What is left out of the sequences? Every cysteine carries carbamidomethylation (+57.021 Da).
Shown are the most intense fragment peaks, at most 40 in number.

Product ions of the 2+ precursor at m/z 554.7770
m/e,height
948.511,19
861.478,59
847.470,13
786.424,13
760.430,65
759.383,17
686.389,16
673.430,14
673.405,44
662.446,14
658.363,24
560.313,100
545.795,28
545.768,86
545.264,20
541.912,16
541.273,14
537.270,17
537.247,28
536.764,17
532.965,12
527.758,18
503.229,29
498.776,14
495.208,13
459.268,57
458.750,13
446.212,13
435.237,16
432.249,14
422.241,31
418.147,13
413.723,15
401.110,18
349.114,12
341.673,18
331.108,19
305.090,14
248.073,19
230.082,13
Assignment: CSTSITGLNR [99%]
Molecular formula: C43H77N15O17S | Calculated mass: 1107.5343 Da | Measured neutral mass: 1107.539 Da | Residues whose order the peaks leave open: G7-R10
Fragment assignments:
248.07,b2
331.11,b3-H2O
349.11,b3
422.24,y8-H2O++
459.27,y4
545.77,p-H2O++
560.31,y5
673.41,y6
760.43,y7
861.48,y8
948.51,y9

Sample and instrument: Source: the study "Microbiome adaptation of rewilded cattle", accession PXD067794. The sample originates from Bos taurus. Conditions of this sample: material: feces; setting: rewilded free-ranging herd, forest and coastal foraging; extract: microbial cell protein, in-gel tryptic digest. The proteins underwent trypsin digestion. Acquisition instrument: timsTOF Pro.